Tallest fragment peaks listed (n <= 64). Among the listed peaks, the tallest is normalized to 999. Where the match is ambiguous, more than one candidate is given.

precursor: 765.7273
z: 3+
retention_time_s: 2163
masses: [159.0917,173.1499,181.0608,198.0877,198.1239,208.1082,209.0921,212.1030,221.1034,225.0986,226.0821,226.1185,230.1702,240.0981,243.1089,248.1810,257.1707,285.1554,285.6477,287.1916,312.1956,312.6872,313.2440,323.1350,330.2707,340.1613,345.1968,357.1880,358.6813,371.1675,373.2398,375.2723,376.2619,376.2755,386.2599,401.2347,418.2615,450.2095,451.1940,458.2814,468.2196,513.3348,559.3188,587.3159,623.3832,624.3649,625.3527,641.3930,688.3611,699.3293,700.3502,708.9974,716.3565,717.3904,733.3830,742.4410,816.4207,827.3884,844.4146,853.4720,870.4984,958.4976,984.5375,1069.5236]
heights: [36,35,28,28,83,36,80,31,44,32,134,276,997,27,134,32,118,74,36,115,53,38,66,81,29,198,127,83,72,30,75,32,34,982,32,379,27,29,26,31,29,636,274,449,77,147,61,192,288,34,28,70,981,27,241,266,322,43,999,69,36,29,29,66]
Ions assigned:
- 376.2755: y1
- 513.3348: y2
- 257.1707: y2^2+
- 641.3930: y3
- 742.4410: y4
- 870.4984: y5
- 984.5375: y6
- 287.1916: b1
- 401.2347: b2
- 587.3159: b3
- 716.3565: b4
- 844.4146: b5
- 1069.5236: b7
- 623.3832: y3-H2O
- 624.3649: y3-NH3
- 312.6872: y3-NH3^2+
- 853.4720: y5-NH3
- 699.3293: b4-NH3
- 827.3884: b5-NH3
- 373.2398: a2
- 559.3188: a3
- 688.3611: a4
- 816.4207: a5
- 198.1239: int(QP-CO)
- 226.1185: int(QP)
- 243.1089: int(QN)
- 340.1613: int(PQN)
- 371.1675: int(QNQ)
- 468.2196: int(QPQN)
- 159.0917: immonium W
- 230.1702: whole tag
Best match: [TMT6plex]-GNWEQPQNQNQTQHK[TMT6plex]
Assignment confidence: 99%
Modified residues: a TMT 6/10/11-plex tag on the N-terminus and a TMT 6/10/11-plex tag on K15; Molecular formula: C92[13C]8H153N29[15N]2O31; Calculated monoisotopic mass: 2294.1558 Da; Neutral mass: 2294.160 Da

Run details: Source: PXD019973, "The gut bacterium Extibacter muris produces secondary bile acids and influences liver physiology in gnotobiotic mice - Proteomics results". The sample material stems from Mus musculus. Recorded for this sample: material: liver. Proteins were proteolysed with trypsin. The instrument used was Q Exactive HF.